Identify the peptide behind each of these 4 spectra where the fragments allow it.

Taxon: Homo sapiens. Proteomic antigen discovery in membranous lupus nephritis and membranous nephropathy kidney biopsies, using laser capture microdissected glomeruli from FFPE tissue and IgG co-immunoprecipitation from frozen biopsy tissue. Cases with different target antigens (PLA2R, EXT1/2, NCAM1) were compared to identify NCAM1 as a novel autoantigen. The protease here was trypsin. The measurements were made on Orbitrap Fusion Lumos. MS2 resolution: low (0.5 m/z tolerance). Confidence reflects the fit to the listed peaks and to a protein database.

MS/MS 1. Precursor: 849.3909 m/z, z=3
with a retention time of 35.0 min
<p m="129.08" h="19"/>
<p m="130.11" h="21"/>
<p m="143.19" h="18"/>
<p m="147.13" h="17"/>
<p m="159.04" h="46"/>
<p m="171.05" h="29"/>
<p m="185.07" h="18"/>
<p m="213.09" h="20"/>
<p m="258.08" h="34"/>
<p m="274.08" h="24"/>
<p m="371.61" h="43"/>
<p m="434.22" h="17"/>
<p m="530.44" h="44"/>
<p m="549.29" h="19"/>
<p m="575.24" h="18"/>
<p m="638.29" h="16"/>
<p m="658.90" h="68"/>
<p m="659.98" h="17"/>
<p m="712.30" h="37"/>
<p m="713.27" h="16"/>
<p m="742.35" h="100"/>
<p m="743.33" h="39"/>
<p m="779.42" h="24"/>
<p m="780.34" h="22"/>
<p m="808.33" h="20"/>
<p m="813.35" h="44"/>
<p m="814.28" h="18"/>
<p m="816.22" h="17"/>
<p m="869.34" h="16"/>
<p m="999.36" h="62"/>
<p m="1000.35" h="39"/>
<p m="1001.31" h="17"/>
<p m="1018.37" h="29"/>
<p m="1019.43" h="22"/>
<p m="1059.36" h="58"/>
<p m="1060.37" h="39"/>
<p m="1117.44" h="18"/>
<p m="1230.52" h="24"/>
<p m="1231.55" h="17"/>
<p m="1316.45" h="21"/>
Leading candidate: none found
Measured neutral mass: 2545.151 Da

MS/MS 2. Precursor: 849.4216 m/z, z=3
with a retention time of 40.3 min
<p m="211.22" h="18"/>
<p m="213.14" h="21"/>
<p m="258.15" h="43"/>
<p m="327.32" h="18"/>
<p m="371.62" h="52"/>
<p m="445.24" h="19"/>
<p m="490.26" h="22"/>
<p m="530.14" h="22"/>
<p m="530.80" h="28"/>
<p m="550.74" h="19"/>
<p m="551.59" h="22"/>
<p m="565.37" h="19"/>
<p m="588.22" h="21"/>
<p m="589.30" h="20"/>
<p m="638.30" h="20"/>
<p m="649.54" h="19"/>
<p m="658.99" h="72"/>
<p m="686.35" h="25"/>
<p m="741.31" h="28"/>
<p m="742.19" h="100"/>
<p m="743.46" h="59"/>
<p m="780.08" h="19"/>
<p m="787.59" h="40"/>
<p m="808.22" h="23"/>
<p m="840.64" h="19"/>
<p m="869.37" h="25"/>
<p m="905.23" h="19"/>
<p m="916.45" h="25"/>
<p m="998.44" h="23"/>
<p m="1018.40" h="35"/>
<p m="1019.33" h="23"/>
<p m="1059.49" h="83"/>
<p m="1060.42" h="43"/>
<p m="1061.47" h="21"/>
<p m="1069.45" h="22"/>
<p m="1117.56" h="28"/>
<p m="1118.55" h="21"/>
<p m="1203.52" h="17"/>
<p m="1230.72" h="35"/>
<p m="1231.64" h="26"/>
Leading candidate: IVPLP[Oxidation]GPP[Oxidation]GAEGLP[Oxidation]GSP[Oxidation]GFP[Oxidation]GPQGDR (0.20) or IVPLP[Oxidation]GPP[Oxidation]GAEGLP[Oxidation]GSP[Oxidation]GFPGP[Oxidation]QGDR (0.10)
The fragments leave the site open.
Measured neutral mass: 2545.243 Da
What each peak is for the leading candidate:
<p m="211.22" h="18"/> = n/a
<p m="213.14" h="21"/> = b2
<p m="258.15" h="43"/> = n/a
<p m="327.32" h="18"/> = n/a
<p m="371.62" h="52"/> = y7 2+
<p m="445.24" h="19"/> = y8 2+
<p m="490.26" h="22"/> = n/a
<p m="530.14" h="22"/> = y10 2+
<p m="530.80" h="28"/> = n/a
<p m="550.74" h="19"/> = n/a
<p m="551.59" h="22"/> = n/a
<p m="565.37" h="19"/> = a6
<p m="588.22" h="21"/> = n/a
<p m="589.30" h="20"/> = n/a
<p m="638.30" h="20"/> = n/a
<p m="649.54" h="19"/> = n/a
<p m="658.99" h="72"/> = y13 2+
<p m="686.35" h="25"/> = n/a
<p m="741.31" h="28"/> = n/a
<p m="742.19" h="100"/> = y7
<p m="743.46" h="59"/> = n/a
<p m="780.08" h="19"/> = n/a
<p m="787.59" h="40"/> = n/a
<p m="808.22" h="23"/> = y16 2+
<p m="840.64" h="19"/> = n/a
<p m="869.37" h="25"/> = n/a
<p m="905.23" h="19"/> = n/a
<p m="916.45" h="25"/> = n/a
<p m="998.44" h="23"/> = n/a
<p m="1018.40" h="35"/> = n/a
<p m="1019.33" h="23"/> = n/a
<p m="1059.49" h="83"/> = y10
<p m="1060.42" h="43"/> = y10 13C
<p m="1061.47" h="21"/> = n/a
<p m="1069.45" h="22"/> = n/a
<p m="1117.56" h="28"/> = b12
<p m="1118.55" h="21"/> = b12 13C
<p m="1203.52" h="17"/> = y12
<p m="1230.72" h="35"/> = b13
<p m="1231.64" h="26"/> = b13 13C

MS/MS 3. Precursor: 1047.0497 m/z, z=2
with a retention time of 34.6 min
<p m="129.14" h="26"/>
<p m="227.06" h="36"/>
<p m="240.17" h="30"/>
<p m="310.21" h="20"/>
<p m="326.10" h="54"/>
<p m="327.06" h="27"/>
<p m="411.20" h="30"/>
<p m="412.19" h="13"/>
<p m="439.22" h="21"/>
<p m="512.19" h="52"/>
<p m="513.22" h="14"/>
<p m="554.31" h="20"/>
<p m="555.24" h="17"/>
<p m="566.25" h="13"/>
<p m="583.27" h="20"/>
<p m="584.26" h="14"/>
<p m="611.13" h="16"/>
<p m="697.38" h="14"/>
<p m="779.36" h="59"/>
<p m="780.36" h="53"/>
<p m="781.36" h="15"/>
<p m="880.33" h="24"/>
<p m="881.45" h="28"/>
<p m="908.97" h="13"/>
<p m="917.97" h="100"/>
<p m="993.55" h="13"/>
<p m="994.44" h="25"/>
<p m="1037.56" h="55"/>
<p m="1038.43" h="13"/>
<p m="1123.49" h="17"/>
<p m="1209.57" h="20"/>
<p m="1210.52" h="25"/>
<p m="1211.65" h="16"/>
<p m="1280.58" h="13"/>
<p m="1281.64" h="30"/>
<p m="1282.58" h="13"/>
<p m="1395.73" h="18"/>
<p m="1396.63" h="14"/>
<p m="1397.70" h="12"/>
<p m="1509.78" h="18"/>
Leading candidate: SDAIPIVAAKASRDIASDYK with an M+2 precursor (0.40)
Measured neutral mass: 2092.085 Da (M+2 peak)
What each peak is:
<p m="129.14" h="26"/> = y1-H2O
<p m="227.06" h="36"/> = n/a
<p m="240.17" h="30"/> = n/a
<p m="310.21" h="20"/> = y2
<p m="326.10" h="54"/> = n/a
<p m="327.06" h="27"/> = n/a
<p m="411.20" h="30"/> = n/a
<p m="412.19" h="13"/> = n/a
<p m="439.22" h="21"/> = n/a
<p m="512.19" h="52"/> = y4
<p m="513.22" h="14"/> = y4 13C
<p m="554.31" h="20"/> = n/a
<p m="555.24" h="17"/> = n/a
<p m="566.25" h="13"/> = y5-NH3
<p m="583.27" h="20"/> = y5
<p m="584.26" h="14"/> = n/a
<p m="611.13" h="16"/> = n/a
<p m="697.38" h="14"/> = n/a
<p m="779.36" h="59"/> = n/a
<p m="780.36" h="53"/> = n/a
<p m="781.36" h="15"/> = n/a
<p m="880.33" h="24"/> = n/a
<p m="881.45" h="28"/> = n/a
<p m="908.97" h="13"/> = n/a
<p m="917.97" h="100"/> = n/a
<p m="993.55" h="13"/> = y19-H2O 2+
<p m="994.44" h="25"/> = n/a
<p m="1037.56" h="55"/> = n/a
<p m="1038.43" h="13"/> = n/a
<p m="1123.49" h="17"/> = n/a
<p m="1209.57" h="20"/> = n/a
<p m="1210.52" h="25"/> = n/a
<p m="1211.65" h="16"/> = n/a
<p m="1280.58" h="13"/> = b13
<p m="1281.64" h="30"/> = n/a
<p m="1282.58" h="13"/> = n/a
<p m="1395.73" h="18"/> = y13 or b14
<p m="1396.63" h="14"/> = n/a
<p m="1397.70" h="12"/> = n/a
<p m="1509.78" h="18"/> = n/a

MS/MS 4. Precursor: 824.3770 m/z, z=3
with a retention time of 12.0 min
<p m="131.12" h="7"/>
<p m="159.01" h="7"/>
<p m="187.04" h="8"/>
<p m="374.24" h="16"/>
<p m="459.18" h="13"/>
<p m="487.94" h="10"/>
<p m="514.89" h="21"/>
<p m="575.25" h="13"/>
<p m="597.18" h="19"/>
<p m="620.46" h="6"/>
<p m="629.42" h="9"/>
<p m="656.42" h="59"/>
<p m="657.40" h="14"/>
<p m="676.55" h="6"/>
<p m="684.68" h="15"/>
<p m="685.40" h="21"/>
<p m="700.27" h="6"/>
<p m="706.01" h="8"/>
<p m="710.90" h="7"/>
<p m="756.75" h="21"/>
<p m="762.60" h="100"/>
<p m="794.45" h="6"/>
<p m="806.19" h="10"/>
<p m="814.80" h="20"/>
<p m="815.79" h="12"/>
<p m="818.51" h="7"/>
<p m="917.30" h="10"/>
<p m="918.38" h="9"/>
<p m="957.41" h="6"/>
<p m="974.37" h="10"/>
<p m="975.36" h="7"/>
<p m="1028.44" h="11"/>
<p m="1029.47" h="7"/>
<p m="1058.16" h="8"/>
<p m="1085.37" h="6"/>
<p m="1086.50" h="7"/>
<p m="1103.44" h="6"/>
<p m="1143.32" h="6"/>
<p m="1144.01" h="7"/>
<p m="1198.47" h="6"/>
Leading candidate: GEP[Oxidation]GPQGHAGAQGP[Oxidation]P[Oxidation]GP[Oxidation]P[Oxidation]GINGSP[Oxidation]GGK (0.35)
Measured neutral mass: 2470.109 Da
What each peak is:
<p m="131.12" h="7"/> = y3 2+
<p m="159.01" h="7"/> = a2
<p m="187.04" h="8"/> = b2
<p m="374.24" h="16"/> = y4
<p m="459.18" h="13"/> = n/a
<p m="487.94" h="10"/> = n/a
<p m="514.89" h="21"/> = y11 2+
<p m="575.25" h="13"/> = n/a
<p m="597.18" h="19"/> = n/a
<p m="620.46" h="6"/> = n/a
<p m="629.42" h="9"/> = n/a
<p m="656.42" h="59"/> = y14 2+
<p m="657.40" h="14"/> = n/a
<p m="676.55" h="6"/> = n/a
<p m="684.68" h="15"/> = y15 2+ or b15-H2O 2+
<p m="685.40" h="21"/> = n/a
<p m="700.27" h="6"/> = n/a
<p m="706.01" h="8"/> = n/a
<p m="710.90" h="7"/> = n/a
<p m="756.75" h="21"/> = n/a
<p m="762.60" h="100"/> = y25 3+
<p m="794.45" h="6"/> = n/a
<p m="806.19" h="10"/> = n/a
<p m="814.80" h="20"/> = n/a
<p m="815.79" h="12"/> = n/a
<p m="818.51" h="7"/> = parent-H2O 3+
<p m="917.30" h="10"/> = y20 2+
<p m="918.38" h="9"/> = n/a
<p m="957.41" h="6"/> = b11-H2O
<p m="974.37" h="10"/> = n/a
<p m="975.36" h="7"/> = n/a
<p m="1028.44" h="11"/> = y11
<p m="1029.47" h="7"/> = y11 13C
<p m="1058.16" h="8"/> = y23 2+
<p m="1085.37" h="6"/> = n/a
<p m="1086.50" h="7"/> = n/a
<p m="1103.44" h="6"/> = b12
<p m="1143.32" h="6"/> = n/a
<p m="1144.01" h="7"/> = n/a
<p m="1198.47" h="6"/> = n/a